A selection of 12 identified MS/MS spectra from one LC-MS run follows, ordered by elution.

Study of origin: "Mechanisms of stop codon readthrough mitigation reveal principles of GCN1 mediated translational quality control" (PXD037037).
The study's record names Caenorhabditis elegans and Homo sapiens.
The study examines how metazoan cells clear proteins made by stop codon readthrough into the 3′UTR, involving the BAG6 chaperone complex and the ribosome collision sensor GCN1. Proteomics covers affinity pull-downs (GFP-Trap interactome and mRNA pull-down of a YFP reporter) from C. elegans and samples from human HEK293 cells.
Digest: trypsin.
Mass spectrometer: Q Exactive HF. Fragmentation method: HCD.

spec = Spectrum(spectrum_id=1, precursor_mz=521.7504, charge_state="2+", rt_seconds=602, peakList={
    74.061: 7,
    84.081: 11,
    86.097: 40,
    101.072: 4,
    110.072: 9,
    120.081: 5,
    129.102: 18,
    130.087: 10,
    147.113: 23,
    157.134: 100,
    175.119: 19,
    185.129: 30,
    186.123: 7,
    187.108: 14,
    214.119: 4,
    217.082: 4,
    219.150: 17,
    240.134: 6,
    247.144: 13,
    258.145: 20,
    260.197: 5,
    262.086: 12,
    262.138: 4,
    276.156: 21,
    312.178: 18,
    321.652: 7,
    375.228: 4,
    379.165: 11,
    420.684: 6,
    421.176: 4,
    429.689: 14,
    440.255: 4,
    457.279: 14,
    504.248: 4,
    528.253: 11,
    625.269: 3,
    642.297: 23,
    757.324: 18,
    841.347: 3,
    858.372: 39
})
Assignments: 157.134 is a2, 86.097 is Imm-L/I, 858.372 is y7, 185.129 is b2, 642.297 is y5, 175.119 is y1, 757.324 is y6, 312.178 is y2, 429.689 is y7++, 528.253 is y4, 379.165 is y6++, 110.072 is Imm-H, 74.061 is Imm-T, 321.652 is y5++, 420.684 is y7-H2O++, 421.176 is y7-NH3++, 217.082 is internal TD, 625.269 is y5-NH3, 841.347 is y7-NH3
Peptide: AITDNSEHR (0.99)
Intensity explained: 63%
Residues the ladder does not order: A1-I2, S6-E7

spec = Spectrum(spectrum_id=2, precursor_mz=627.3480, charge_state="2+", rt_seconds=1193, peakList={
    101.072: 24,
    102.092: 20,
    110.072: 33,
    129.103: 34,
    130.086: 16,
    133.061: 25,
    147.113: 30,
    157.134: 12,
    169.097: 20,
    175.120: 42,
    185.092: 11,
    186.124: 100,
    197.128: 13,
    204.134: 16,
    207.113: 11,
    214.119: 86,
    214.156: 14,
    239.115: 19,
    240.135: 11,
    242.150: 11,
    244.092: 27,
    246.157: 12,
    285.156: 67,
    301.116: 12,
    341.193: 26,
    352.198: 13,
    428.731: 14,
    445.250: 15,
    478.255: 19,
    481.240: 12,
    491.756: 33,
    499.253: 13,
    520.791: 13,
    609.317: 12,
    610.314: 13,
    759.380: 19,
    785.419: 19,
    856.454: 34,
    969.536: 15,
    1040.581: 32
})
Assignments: 186.124 is a2, 214.119 is b2, 285.156 is b3, 856.454 is y8, 129.103 is y1-H2O, 110.072 is Imm-H, 1040.581 is y10, 147.113 is y1, 341.193 is y3, 478.255 is y4, 785.419 is y7, 204.134 is y2, 130.086 is y1-NH3, 969.536 is y9, 428.731 is y8++, 520.791 is y10++, 242.150 is internal IAG
Peptide: NVAIAGHLHHGK (0.99)
Intensity explained: 58%
Residues the ladder does not order: N1-V2, G6-L8

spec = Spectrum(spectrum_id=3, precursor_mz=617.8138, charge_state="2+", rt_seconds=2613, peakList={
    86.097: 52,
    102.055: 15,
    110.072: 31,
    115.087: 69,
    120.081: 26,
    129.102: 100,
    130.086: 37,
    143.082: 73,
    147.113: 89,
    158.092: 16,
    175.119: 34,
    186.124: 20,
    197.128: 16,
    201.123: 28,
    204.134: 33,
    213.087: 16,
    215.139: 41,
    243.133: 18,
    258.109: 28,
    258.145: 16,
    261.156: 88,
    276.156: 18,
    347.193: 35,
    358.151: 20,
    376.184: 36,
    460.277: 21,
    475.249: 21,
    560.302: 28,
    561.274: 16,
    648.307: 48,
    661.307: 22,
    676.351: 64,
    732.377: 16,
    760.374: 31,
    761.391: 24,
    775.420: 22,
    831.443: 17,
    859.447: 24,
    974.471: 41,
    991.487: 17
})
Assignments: 129.102 is y1-H2O, 147.113 is y1, 261.156 is y3, 974.471 is b9, 130.086 is y1-NH3, 376.184 is y4, 204.134 is y2, 760.374 is b7, 560.302 is y11++, 120.081 is Imm-F, 761.391 is y8-NH3, 859.447 is b8, 661.307 is b6, 475.249 is y5, 186.124 is y2-H2O, 831.443 is y9-H2O, 732.377 is a7
Peptide: DRNAGFVVDGGK (0.99)
Intensity explained: 48%
Residues the ladder does not order: R2-F6

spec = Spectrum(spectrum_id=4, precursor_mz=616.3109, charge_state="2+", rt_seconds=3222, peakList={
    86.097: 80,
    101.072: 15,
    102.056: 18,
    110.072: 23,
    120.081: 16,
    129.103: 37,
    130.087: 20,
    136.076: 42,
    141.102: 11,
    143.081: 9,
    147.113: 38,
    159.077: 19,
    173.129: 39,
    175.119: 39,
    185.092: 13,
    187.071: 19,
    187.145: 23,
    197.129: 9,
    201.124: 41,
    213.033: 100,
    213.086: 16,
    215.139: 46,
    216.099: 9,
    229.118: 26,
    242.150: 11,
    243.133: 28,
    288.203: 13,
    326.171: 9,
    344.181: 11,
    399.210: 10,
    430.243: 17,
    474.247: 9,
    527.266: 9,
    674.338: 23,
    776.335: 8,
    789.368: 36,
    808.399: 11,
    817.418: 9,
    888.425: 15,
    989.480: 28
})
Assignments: 86.097 is Imm-L/I, 215.139 is a2, 175.119 is y1, 789.368 is y6, 243.133 is b2, 989.480 is y8, 110.072 is Imm-H, 674.338 is y5, 102.056 is Imm-E, 120.081 is Imm-F, 101.072 is Imm-Q, 888.425 is y7, 344.181 is b3, 399.210 is y3, 527.266 is y4, 326.171 is b3-H2O
Peptide: LETVDFQSHR (0.99)
Intensity explained: 43%
Residues the ladder does not order: L1-E2, S8-H9

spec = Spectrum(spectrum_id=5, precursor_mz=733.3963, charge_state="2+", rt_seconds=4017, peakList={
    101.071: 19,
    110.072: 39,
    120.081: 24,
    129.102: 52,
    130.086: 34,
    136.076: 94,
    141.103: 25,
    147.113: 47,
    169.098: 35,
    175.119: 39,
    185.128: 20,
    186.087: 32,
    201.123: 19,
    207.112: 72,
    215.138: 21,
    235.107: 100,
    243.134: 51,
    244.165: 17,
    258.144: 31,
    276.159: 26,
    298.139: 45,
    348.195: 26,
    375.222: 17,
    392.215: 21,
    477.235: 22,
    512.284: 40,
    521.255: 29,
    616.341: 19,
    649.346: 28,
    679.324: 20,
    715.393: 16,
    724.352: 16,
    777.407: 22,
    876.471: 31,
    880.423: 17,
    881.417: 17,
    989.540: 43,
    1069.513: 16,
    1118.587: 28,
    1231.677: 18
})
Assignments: 235.107 is b2, 136.076 is Imm-Y, 207.112 is a2, 129.102 is y1-H2O, 243.134 is internal LE, 147.113 is y1, 989.540 is y8, 512.284 is y4, 110.072 is Imm-H, 130.086 is y1-NH3, 876.471 is y7, 258.144 is y2-H2O, 1118.587 is y9, 649.346 is y5, 348.195 is b3, 276.159 is y2, 477.235 is b4, 777.407 is y6, 215.138 is internal LE-CO, 185.128 is internal AL, 101.071 is Imm-Q, 616.341 is y10++, 1231.677 is y10, 375.222 is y3
Peptide: YALELVQHHVEK (0.99)
Intensity explained: 70%
Residues the ladder does not order: Y1-A2

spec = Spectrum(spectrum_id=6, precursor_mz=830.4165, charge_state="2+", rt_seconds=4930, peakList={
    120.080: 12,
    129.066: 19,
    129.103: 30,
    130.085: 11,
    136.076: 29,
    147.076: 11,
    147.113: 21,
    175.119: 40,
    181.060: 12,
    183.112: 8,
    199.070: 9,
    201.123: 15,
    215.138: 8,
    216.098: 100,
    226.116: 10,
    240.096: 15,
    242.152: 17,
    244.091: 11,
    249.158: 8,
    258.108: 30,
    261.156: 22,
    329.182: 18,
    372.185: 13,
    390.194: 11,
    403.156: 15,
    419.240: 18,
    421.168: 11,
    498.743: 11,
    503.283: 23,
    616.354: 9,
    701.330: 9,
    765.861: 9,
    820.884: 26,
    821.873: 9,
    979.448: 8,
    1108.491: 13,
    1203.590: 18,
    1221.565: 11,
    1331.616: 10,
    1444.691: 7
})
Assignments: 216.098 is b2, 129.103 is y1-H2O, 503.283 is y4, 261.156 is y2, 147.113 is y1, 329.182 is b3, 1203.590 is y10, 372.185 is y3-H2O, 130.085 is y1-NH3, 199.070 is b2-NH3
Peptide: SQLQNDETQILENK (0.99)
Intensity explained: 39%
Residues the ladder does not order: S1-Q2, N5-I10, L11-E12

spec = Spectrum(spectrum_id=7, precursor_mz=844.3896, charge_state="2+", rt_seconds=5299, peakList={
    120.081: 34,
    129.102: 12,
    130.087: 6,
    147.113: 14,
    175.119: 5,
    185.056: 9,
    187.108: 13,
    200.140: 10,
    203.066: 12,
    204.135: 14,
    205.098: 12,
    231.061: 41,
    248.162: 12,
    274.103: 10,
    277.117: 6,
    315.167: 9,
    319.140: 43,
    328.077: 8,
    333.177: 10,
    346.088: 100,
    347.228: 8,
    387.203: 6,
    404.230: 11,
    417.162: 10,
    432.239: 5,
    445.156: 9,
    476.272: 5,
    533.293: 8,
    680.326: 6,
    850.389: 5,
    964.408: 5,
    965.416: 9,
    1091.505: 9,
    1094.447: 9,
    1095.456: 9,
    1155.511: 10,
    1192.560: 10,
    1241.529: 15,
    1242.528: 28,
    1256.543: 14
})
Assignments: 319.140 is b3, 120.081 is Imm-F, 204.135 is y2, 147.113 is y1, 1256.543 is b11, 187.108 is y2-NH3, 205.098 is b2, 129.102 is y1-H2O, 333.177 is y3, 1155.511 is y10, 1192.560 is y11-CH4SO, 315.167 is y3-H2O, 1091.505 is y10-CH4SO, 533.293 is y5, 680.326 is y6, 130.087 is y1-NH3, 432.239 is y4
Peptide: FGNITSC(cam)EVM(ox)TVEGK (0.99)
Intensity explained: 40%
Residues the ladder does not order: F1-G2, I4-T5, S6-V9

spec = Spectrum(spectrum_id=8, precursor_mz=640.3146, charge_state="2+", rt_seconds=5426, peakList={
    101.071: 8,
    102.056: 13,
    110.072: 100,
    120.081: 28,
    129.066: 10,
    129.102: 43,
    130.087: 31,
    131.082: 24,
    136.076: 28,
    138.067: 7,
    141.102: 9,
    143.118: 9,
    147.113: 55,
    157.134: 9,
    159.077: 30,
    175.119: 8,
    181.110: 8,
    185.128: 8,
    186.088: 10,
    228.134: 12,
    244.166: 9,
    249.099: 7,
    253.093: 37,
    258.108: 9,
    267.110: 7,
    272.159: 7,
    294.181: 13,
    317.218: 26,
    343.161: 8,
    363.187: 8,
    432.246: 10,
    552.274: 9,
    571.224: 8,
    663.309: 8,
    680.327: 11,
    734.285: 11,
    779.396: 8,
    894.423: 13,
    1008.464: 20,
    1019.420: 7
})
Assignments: 147.113 is y1, 129.102 is y1-H2O, 130.087 is y1-NH3, 159.077 is b2, 120.081 is Imm-F, 131.082 is a2, 1008.464 is y8, 294.181 is y2, 102.056 is Imm-E, 894.423 is y7, 680.327 is y5, 244.166 is a3, 101.071 is Imm-Q, 343.161 is internal LND, 779.396 is y6, 272.159 is b3
Peptide: SALNDVQEEFK (0.99)
Intensity explained: 47%
Residues the ladder does not order: S1-A2, Q7-E9

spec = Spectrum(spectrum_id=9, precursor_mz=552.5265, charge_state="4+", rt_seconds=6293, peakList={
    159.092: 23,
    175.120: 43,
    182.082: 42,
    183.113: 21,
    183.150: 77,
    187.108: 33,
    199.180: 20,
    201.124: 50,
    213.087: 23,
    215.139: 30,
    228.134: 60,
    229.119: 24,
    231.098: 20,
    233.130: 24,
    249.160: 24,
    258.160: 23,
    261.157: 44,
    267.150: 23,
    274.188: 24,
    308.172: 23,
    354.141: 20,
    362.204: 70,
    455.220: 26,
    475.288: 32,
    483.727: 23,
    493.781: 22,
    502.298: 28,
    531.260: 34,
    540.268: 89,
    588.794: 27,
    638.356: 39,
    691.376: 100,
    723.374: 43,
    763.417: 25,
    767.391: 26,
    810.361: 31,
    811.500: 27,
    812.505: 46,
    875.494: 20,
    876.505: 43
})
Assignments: 540.268 is b10++, 362.204 is y3, 261.157 is y2, 638.356 is y5, 531.260 is b10-H2O++, 475.288 is y4, 588.794 is b11++, 767.391 is y6, 308.172 is b3, 354.141 is internal HTD
Peptide: IGHGTFLHTDPYTEYLTNK (0.90)
Intensity explained: 28%
Residues the ladder does not order: I1-H3, G4-D10, Y12-T13, N18-K19

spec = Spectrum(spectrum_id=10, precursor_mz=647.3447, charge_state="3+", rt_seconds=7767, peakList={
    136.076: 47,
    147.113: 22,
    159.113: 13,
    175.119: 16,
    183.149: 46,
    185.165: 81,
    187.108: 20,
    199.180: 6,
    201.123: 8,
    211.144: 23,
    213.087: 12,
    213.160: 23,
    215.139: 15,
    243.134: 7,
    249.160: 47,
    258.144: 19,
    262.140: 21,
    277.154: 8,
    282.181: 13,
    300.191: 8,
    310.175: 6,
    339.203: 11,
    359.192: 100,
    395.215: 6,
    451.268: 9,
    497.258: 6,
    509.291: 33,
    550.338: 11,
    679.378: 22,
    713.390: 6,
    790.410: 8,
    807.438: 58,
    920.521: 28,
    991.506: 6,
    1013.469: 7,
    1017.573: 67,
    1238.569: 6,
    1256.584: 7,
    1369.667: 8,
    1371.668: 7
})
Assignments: 359.192 is y3, 185.165 is a2, 213.160 is b2, 147.113 is y1, 262.140 is y2, 258.144 is internal SVA, 282.181 is b3-H2O, 300.191 is b3, 991.506 is y9
Peptide: VISVAVGEGHGDFSLIPDK (0.90)
Intensity explained: 34%
Residues the ladder does not order: V1-I2, V4-H10, G11-I16
Likely interfering peptide: LYPLQEVYIR [z=2] - 175.119 is y1, 277.154 is b2, 451.268 is y3, 550.338 is y4, 679.378 is y5, 807.438 is y6, 920.521 is y7, 1017.573 is y8

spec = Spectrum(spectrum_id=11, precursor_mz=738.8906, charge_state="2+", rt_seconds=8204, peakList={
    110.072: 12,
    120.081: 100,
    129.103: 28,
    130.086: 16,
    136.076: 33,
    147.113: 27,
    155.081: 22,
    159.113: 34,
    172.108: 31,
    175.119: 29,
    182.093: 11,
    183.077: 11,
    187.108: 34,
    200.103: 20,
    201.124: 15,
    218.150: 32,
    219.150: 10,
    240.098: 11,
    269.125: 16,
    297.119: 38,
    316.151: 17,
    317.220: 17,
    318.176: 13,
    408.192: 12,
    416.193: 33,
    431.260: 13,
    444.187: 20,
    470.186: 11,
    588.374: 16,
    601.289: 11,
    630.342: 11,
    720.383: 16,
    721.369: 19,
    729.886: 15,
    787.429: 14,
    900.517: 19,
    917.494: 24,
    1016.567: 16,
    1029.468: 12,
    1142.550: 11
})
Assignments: 120.081 is Imm-F, 297.119 is b4-NH3, 218.150 is y2, 172.108 is a2, 129.103 is y1-H2O, 147.113 is y1, 917.494 is y9, 444.187 is b5-NH3, 200.103 is b2, 317.220 is y3, 130.086 is y1-NH3, 1016.567 is y10, 588.374 is y6, 729.886 is p-H2O++, 201.124 is y2-NH3, 1029.468 is b11-H2O, 630.342 is y13-H2O++, 240.098 is b3-NH3, 182.093 is b2-H2O, 183.077 is b2-NH3, 1142.550 is b12-H2O
Peptide: QAGGFVDDVSALVAK (0.99)
Intensity explained: 57%
Residues the ladder does not order: Q1-A2, G3-F5, D7-V9, S10-L12
Likely interfering peptide: SVEYVLDLQLGGGK [z=2] - 187.108 is b2, 316.151 is b3, 318.176 is y4, 431.260 is y5, 787.429 is y8, 900.517 is y9

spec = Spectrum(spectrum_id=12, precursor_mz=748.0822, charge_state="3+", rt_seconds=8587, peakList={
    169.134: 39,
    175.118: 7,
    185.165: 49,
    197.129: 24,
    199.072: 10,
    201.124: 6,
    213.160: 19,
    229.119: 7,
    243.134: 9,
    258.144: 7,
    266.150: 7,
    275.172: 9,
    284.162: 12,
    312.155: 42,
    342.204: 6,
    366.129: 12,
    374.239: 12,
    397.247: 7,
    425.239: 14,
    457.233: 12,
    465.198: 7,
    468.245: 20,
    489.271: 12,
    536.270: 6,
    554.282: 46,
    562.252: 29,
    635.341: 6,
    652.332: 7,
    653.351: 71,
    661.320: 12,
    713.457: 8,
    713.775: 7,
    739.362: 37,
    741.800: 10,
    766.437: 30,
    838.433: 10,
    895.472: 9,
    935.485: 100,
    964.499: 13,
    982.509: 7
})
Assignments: 935.485 is y8, 653.351 is internal PVDLEV, 185.165 is a2, 554.282 is internal PVDLE, 312.155 is internal PVD, 169.134 is internal VP-CO, 739.362 is y6, 766.437 is b7, 562.252 is internal PVSYD, 197.129 is internal VP, 468.245 is y8++, 213.160 is b2, 425.239 is internal PVDL, 366.129 is internal SYD, 374.239 is y3, 284.162 is internal PVS, 489.271 is y4, 661.320 is internal PVSYDV, 457.233 is internal VDLE, 838.433 is y7, 243.134 is internal LE, 275.172 is y2, 652.332 is y5, 258.144 is y2-NH3, 397.247 is internal SIPV, 266.150 is internal PVS-H2O, 465.198 is internal VSYD, 229.119 is internal DL, 201.124 is internal SI, 342.204 is internal LEV
Peptide: LVPVDLEVIESIPVSYDVQK (0.85)
Intensity explained: 89%
Residues the ladder does not order: L1-V2, P3-E7, V8-I12, Q19-K20